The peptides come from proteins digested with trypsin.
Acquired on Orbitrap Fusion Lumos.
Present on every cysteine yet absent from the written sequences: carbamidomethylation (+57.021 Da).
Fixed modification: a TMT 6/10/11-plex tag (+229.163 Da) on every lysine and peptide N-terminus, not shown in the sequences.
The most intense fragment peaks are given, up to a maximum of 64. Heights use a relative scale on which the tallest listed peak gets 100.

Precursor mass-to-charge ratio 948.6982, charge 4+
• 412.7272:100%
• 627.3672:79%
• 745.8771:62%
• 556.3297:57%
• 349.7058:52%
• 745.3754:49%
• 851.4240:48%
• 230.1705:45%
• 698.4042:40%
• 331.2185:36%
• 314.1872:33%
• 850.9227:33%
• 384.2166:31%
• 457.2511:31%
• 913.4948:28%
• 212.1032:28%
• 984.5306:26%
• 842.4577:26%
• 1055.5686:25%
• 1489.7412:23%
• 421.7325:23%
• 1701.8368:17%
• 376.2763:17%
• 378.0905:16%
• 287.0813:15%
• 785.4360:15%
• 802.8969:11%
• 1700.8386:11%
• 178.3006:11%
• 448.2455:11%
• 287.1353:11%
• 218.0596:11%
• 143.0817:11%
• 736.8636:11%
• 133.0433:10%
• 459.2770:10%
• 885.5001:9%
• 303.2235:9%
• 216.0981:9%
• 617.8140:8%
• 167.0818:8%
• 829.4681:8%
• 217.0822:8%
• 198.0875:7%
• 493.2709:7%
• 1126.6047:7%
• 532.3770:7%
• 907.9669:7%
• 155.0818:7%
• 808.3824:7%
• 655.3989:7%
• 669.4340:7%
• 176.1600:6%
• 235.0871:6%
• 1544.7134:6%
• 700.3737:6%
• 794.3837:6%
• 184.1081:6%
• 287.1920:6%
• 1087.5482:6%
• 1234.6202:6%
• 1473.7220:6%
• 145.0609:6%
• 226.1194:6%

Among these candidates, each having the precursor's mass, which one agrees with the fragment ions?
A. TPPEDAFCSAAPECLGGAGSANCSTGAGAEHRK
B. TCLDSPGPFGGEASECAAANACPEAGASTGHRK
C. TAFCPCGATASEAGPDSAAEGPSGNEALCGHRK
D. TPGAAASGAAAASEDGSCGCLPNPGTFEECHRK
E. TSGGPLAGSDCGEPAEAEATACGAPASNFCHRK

Answer: D

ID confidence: very strong, 99%
Interpreted peaks: 133.0433 C(cam) immonium, 143.0817 internal AA, 145.0609 internal SG, 155.0818 internal PG, 184.1081 internal PN-CO, 198.0875 internal ASG-H2O, 212.1032 internal PN, 216.0981 internal ASG, 217.0822 internal SE, 218.0596 internal CG, 226.1194 internal PGA, 230.1705 whole tag, 287.1353 internal AASG, 303.2235 a1+, 331.2185 b1+, 376.2763 y1+, 378.0905 internal CGC, 532.3770 y2+, 556.3297 b4+, 617.8140 y7++, 627.3672 b5+, 669.4340 y3+, 698.4042 b6+, 736.8636 y10-NH3++, 745.3754 y10++, 745.8771 y10++ isotope, 785.4360 b7+, 829.4681 y4+, 842.4577 b8+, 850.9227 y12++, 851.4240 y12++ isotope, 885.5001 a9+, 913.4948 b9+, 984.5306 b10+, 1055.5686 b11+, 1087.5482 y6+, 1126.6047 b12+, 1234.6202 y7+, 1489.7412 y10+, 1700.8386 y12+, 1701.8368 y12+ isotope